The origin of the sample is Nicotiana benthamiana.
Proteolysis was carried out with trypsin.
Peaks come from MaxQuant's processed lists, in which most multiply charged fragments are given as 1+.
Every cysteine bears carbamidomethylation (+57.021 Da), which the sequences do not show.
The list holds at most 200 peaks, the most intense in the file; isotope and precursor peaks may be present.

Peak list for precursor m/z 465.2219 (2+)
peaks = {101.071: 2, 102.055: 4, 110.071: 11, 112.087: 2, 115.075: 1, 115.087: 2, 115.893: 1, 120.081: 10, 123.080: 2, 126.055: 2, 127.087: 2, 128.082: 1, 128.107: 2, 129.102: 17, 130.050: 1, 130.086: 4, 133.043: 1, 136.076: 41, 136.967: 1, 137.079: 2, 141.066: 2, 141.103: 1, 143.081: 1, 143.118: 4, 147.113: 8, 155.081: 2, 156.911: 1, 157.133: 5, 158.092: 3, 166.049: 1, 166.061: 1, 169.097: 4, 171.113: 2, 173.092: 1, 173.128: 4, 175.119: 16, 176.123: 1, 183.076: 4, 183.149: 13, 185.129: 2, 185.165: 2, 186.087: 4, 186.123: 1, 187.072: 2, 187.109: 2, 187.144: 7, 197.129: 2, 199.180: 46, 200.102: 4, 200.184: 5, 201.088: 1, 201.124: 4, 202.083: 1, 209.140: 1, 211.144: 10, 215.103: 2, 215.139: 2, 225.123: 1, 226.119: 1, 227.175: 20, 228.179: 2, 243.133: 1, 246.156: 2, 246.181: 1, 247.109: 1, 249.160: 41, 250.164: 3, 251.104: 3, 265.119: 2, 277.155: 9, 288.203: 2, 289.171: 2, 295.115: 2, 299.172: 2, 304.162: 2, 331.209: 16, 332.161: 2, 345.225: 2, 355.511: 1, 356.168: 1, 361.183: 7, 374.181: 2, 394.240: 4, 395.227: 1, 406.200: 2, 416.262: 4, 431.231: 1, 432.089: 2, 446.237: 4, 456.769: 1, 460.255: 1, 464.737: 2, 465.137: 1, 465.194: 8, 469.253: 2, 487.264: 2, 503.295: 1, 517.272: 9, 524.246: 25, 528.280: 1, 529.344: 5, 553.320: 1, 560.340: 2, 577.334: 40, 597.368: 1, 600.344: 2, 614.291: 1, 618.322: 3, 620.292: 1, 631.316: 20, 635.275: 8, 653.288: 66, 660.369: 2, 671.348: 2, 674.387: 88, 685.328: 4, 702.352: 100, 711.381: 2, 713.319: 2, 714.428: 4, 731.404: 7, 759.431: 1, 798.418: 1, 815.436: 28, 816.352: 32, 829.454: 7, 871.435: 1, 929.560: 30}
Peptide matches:
  LYEYGER (0.99)
Share of listed intensity explained: 28% | Bond coverage: 6 of 6 | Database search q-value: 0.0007 | Neutral mass: 928.429 Da | Stretches of unproven order: none
Fragment annotation: 175.119 = y1, 304.162 = y2, 361.183 = y3, 524.246 = y4, 653.288 = y5, 816.352 = y6, 277.155 = b2, 406.200 = b3, 158.092 = y1-17, 635.275 = y5-18, 249.160 = a2, 102.055 = imm(E), 112.087 = imm(R-17), 136.076 = imm(Y), 137.079 = imm(Y) M+1, 176.123 = y1 M+1, 250.164 = a2 M+1